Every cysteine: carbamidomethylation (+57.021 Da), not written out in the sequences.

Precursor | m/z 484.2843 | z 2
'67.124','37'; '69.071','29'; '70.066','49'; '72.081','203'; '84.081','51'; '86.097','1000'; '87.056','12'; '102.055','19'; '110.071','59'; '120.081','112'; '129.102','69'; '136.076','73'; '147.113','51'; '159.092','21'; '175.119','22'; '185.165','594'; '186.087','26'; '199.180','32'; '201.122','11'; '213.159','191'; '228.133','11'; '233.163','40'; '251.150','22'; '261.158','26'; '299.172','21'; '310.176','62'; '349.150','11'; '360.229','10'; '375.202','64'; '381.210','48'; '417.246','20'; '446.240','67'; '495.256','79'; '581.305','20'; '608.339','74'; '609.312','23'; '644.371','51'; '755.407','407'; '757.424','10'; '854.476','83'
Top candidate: IVFLNAYK (near certain)
Mods: none
Monoisotopic mass: 966.5539 Da
Matched intensity: 89%
Backbone bonds with an ion: 7 of 7
Protein match: V-type proton ATPase subunit a (NEZAVI_LOCUS14009, A0A9P0MXE6)
Residues: 534-541
Protein's organism: Nezara viridula
Residues whose order the peaks leave open: none
Fragment annotation: [(72.08, "imm. V"), (84.08, "imm. K-NH3"), (86.10, "imm. L/I"), (87.06, "imm. N"), (120.08, "imm. F"), (129.10, "y1-H2O+"), (136.08, "imm. Y"), (147.11, "y1+"), (185.17, "a2+"), (186.09, "int(NA)"), (213.16, "b2+"), (228.13, "int(LN)"), (233.16, "int(FL-CO)"), (261.16, "int(FL)"), (299.17, "int(LNA)"), (310.18, "y2+"), (349.15, "int(NAY)"), (360.23, "b3+"), (375.20, "int(FLN)"), (381.21, "y3+"), (446.24, "int(FLNA)"), (495.26, "y4+"), (608.34, "y5+"), (755.41, "y6+"), (854.48, "y7+")]

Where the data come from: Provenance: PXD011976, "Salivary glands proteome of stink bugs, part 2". The sample originates from Nezara viridula. Recorded for this sample: material: salivary glands; sex and stage: mature female; extract: soluble protein extract, trypsin digest. Digestion of the proteins employed trypsin. Spectra were acquired on Q Exactive Plus.